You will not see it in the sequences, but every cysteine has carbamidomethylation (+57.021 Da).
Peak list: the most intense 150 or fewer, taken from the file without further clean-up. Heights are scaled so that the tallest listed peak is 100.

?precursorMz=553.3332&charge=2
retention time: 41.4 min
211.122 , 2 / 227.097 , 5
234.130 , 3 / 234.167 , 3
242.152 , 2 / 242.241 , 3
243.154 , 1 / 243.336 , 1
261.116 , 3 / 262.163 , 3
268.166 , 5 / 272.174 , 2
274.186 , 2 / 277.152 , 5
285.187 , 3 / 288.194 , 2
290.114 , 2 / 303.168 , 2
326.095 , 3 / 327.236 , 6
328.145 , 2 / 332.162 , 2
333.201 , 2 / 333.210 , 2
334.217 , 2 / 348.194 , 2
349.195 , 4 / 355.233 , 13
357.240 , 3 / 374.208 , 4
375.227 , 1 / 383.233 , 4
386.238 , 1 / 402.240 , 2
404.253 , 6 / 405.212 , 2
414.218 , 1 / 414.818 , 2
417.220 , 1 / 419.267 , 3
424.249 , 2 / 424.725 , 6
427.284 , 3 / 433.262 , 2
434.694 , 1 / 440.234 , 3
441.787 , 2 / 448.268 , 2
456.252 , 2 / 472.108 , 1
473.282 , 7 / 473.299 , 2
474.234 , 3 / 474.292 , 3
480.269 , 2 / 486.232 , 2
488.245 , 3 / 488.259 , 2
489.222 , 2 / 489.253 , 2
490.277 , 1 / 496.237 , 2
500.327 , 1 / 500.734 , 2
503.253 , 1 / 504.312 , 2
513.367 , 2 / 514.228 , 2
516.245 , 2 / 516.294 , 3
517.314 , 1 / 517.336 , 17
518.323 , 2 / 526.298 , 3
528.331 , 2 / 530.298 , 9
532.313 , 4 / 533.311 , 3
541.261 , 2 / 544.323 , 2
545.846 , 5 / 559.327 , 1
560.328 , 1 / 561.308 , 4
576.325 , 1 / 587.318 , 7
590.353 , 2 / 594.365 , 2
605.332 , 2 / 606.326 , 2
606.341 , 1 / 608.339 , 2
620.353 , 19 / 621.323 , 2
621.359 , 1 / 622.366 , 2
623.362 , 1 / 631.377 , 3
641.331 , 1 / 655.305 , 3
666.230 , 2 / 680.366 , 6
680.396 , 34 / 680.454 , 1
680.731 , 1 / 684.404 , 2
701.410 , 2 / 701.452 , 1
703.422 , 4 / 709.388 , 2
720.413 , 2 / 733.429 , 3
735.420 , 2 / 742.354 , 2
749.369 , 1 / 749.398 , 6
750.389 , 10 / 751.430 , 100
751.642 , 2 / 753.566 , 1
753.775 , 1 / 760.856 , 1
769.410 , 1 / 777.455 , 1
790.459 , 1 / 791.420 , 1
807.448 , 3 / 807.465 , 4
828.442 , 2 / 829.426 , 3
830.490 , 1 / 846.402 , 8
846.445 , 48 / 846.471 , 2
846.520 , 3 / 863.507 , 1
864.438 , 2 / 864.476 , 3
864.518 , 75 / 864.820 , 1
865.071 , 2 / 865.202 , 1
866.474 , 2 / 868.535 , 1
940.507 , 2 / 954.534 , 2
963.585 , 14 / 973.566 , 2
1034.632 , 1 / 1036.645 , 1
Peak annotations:
333.210 → y3 +SVK
404.253 → y4 +A
517.336 → y5 +L
680.396 → y6 +Y
751.430 → y7 +A
864.518 → y8 +I
963.585 → y9 +V
1034.632 → y10 +A
242.152 → b3 +AAV
355.233 → b4 +I
386.238 → y4-H2O
733.429 → y7-H2O
846.520 → y8-H2O
424.249 → y8-NH3²⁺
473.299 → y9-H2O²⁺
684.404 → b7-H2O
327.236 → a4
544.323 → parent-H2O²⁺
277.152 → int(YL)
Proposed sequence: AAVIAYLASVK
Estimated confidence: confident, 99%
Not ruled out: none found
Modified residues: none
Intensity explained: 44%
Cleavages seen: 8 of 10
Precursor neutral mass: 1104.652 Da

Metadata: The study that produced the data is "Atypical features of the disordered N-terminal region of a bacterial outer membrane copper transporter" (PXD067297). organism=Caulobacter vibrioides NA1000. Sample details: strain: NA1000; medium: PYE. Enzymatic digestion was performed using trypsin. The mass spectrometer was timsTOF Pro.